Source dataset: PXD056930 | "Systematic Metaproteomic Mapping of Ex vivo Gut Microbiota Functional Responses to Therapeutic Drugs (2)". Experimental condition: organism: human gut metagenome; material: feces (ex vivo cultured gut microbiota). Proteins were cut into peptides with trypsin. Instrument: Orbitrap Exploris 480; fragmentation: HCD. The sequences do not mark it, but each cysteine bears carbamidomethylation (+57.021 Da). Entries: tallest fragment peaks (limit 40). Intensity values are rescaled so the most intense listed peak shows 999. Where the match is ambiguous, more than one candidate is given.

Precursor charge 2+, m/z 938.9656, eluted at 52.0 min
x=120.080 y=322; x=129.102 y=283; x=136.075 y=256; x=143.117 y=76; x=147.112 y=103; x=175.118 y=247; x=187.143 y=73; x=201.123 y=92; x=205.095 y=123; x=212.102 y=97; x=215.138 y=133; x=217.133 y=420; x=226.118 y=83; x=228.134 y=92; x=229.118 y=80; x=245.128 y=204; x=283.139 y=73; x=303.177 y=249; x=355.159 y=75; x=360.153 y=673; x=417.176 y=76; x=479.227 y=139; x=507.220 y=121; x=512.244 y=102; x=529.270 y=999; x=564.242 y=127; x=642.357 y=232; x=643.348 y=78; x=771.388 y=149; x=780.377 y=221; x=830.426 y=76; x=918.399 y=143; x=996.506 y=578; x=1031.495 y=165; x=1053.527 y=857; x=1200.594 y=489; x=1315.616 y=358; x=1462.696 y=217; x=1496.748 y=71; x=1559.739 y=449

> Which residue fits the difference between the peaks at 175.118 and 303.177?
The step is 128.059; glutamine (Q) has residue mass 128.059 and matches it.

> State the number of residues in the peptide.
16 residues in total.

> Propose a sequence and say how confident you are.
FGIPFDFGPQEIPEQR 99%

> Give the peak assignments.
120.08 [imm(F)], 175.12 [y(1)], 205.10 [b(2)], 217.13 [int PF-28], 226.12 [int PQ], 245.13 [int PF], 283.14 [int GPQ], 303.18 [y(2)], 355.16 [int PQE], 360.15 [int PFD], 417.18 [int DFGP], 507.22 [int PFDF], 512.24 [y(4)-17], 529.27 [y(4)], 564.24 [int PFDFG], 642.36 [y(5)], 771.39 [y(6)], 780.38 [y(13)(2+)], 996.51 [y(8)], 1053.53 [y(9)], 1200.59 [y(10)], 1315.62 [y(11)], 1462.70 [y(12)], 1559.74 [y(13)]

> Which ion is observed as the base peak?
mz=529.270; ion=y(4); description=the last 4 residues (PEQR), charge 1+

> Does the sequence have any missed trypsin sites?
Zero.

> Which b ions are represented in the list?
b2.